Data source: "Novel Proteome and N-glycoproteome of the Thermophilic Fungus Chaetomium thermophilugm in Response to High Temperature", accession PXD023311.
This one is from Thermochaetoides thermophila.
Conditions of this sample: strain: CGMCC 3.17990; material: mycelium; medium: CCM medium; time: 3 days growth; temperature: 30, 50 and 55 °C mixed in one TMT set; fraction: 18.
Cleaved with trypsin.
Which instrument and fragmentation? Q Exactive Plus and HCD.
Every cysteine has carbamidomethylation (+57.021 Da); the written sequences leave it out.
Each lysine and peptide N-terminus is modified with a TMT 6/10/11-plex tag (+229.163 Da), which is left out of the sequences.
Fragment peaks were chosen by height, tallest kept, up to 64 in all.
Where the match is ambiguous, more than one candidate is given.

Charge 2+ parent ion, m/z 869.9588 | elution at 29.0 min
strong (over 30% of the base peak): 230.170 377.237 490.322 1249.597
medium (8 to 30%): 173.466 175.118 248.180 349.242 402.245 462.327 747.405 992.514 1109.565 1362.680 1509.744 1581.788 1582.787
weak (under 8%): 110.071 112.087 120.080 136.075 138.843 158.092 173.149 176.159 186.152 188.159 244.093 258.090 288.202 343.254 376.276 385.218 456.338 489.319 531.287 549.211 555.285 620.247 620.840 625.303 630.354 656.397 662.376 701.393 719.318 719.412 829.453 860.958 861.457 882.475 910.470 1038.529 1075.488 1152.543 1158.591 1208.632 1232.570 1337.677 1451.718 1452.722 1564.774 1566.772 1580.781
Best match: FLPCYQAVENLR
Estimated confidence: confident, 99%
Mods: only the fixed ones
Chemical formula: C76[13C]4H124N19[15N]O21S
Calculated monoisotopic mass: 1737.9075 Da
Error: -2.6 ppm
Matched intensity: 80%
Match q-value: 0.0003
From protein: Asparaginase-like protein (CTHT_0019190, G0S305)
Residues whose order the peaks leave open: none
Annotation: 1249.597 = y10 | 377.237 = b1 | 490.322 = b2 | 230.170 = whole tag | 1362.680 = y11 | 349.242 = a1 | 462.327 = a2 | 175.118 = y1 | 1109.565 = b7 | 402.245 = y3 | 992.514 = y8 | 747.405 = b4 | 910.470 = b5 | 1152.543 = y9 | 1038.529 = b6 | 701.393 = y6 | 136.075 = imm Y | 829.453 = y7 | 1208.632 = b8 | 549.211 = internal-PCYQ | 861.457 = precursor-H2O++ iso1 | 625.303 = y10++ | 385.218 = y3-NH3 | 1337.677 = b9 | 258.090 = internal-PC | 620.247 = internal-PCYQA | 882.475 = a5 | 719.318 = internal-PCYQAV | 1232.570 = y10-NH3 | 531.287 = y4 | 860.958 = precursor-H2O++ | 1452.722 = b10 iso1 | 120.080 = imm F | 1451.718 = b10 | 630.354 = y5 | 288.202 = y2 | 719.412 = a4 | 244.093 = internal-EN | 112.087 = imm R-NH3 | 158.092 = y1-NH3